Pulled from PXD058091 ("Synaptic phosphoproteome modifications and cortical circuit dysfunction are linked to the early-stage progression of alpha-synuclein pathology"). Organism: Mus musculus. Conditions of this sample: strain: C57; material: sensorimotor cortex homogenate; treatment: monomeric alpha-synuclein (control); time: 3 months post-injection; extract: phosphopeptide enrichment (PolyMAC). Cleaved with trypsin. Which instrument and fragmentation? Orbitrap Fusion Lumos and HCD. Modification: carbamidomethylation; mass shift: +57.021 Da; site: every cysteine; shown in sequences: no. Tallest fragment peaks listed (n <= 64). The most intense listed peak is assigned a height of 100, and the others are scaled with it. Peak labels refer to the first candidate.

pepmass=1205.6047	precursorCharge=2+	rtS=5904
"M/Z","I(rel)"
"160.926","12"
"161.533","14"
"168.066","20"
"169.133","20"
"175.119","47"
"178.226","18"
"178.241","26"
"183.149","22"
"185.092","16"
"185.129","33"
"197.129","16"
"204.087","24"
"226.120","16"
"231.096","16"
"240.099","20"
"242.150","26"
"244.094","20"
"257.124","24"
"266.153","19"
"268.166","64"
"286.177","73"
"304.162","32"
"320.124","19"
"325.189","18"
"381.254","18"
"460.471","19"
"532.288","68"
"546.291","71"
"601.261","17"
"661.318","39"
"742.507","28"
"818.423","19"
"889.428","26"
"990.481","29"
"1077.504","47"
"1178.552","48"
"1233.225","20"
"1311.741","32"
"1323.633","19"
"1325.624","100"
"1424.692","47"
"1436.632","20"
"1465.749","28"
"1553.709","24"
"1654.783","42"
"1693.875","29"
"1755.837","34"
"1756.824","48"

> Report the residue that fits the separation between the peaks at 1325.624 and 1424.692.
With a residue mass of 99.068, valine (V) matches the gap of 99.068.

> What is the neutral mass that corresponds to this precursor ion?
Mass (neutral) 2409.195 Da, computed as (m/z − 1.00728) × 2.

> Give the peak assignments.
175.119,y1
185.129,b2
231.096,internal TE
242.150,internal IQ
257.124,internal QQ
268.166,b3-H2O
286.177,b3
304.162,y2
381.254,b4-H2O
546.291,y4
661.318,y5
889.428,y7
990.481,y8
1077.504,y9
1178.552,y10
1325.624,y11
1424.692,y12
1654.783,y14
1755.837,y15

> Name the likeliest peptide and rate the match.
IATIQQTTEVFTSTLDDLEER [near certain]

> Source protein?
Gamma-aminobutyric acid type B receptor subunit 1 (Gabbr1, Q9WV18), residues 308 to 328.

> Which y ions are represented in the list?
y1, y2, y4, y5, y7, y8, y9, y10, y11, y12, y14 and y15.

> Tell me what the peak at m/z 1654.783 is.
The ion observed at m/z 1654.783 is y14. It represents the last 14 residues (TEVFTSTLDDLEER), charge 1+.

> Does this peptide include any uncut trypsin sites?
None present.